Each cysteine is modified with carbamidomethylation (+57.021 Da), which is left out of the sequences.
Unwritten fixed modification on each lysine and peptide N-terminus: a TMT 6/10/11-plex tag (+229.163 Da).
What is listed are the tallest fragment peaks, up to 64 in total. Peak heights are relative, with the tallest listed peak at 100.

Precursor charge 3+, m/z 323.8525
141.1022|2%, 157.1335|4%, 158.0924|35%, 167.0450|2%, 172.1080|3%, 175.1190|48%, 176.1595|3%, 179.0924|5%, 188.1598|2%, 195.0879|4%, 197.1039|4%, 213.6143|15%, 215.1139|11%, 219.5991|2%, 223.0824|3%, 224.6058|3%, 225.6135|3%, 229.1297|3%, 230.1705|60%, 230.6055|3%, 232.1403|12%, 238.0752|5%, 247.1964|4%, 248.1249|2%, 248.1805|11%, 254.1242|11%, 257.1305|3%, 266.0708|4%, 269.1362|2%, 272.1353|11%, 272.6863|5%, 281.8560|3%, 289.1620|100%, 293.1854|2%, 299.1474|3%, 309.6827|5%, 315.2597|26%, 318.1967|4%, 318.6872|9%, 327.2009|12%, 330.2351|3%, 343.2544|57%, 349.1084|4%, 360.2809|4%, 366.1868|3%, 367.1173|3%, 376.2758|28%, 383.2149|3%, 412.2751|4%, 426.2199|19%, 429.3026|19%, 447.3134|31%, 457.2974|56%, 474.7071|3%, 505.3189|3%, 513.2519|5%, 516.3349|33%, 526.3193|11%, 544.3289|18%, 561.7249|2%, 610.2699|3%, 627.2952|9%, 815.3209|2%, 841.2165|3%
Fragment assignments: 289.1620 (y3), 230.1705 (intact tag), 343.2544 (b1), 457.2974 (b2), 175.1190 (y1), 158.0924 (y1-NH3), 516.3349 (a3), 315.2597 (a1), 429.3026 (a2), 426.2199 (y4), 544.3289 (b3), 213.6143 (y4^2), 232.1403 (y2), 526.3193 (b3-H2O), 215.1139 (y2-NH3), 272.1353 (y3-NH3), 627.2952 (y6), 513.2519 (y5), 195.0879 (internal-HG), 257.1305 (y5^2), 610.2699 (y6-NH3), 248.1249 (y5-H2O^2)
Best hit: LNSHGGR
Est. probability: 99%
Modifications: only the fixed ones; Molecular formula: C37[13C]4H69N14[15N]O12; Calculated monoisotopic mass: 968.5355 Da; Precursor mass error: +0.2 ppm; Matched intensity: 72%; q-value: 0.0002; Protein match: Tight junction protein 2 (TJP2, Q9UDY2); Location: 161-167; Taxon: Homo sapiens; Residues the ladder does not order: none

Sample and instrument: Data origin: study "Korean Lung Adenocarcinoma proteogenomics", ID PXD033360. The sample derives from Homo sapiens. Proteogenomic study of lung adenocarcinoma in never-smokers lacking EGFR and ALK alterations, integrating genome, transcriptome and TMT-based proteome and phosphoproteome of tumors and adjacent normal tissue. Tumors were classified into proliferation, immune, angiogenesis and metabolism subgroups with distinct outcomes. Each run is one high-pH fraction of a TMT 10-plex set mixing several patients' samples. Experimental condition: material: lung tissue; clinical group: never-smoker lung adenocarcinoma without EGFR or ALK alteration; extract: tryptic peptides, high-pH reversed-phase fraction, global proteome; fraction: 17. Proteins were proteolysed with trypsin. Instrument: Q Exactive (fragmentation by HCD).